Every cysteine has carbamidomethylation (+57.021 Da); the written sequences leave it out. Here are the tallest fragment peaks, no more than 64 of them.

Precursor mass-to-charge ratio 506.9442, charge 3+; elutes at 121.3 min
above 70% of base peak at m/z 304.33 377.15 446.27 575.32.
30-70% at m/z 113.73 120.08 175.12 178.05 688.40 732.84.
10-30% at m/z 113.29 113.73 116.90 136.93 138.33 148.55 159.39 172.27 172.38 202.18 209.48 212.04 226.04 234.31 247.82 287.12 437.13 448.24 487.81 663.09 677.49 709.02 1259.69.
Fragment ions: 446.27: y4; 575.32: y5; 377.15: b3; 175.12: y1; 688.40: y6; 120.08: immonium F
First choice: NDFIVEIIEASLR, probability 90%
Elemental formula: C68H111N17O22
Calculated mass: 1517.8090 Da
Precursor error: +1.2 ppm
Cleavages seen: 5 of 12
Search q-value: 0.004
Residues whose order the peaks leave open: N1-F3, I4-I7, A10-L12

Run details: Digestion enzyme: trypsin. Spectra were acquired on Q Exactive.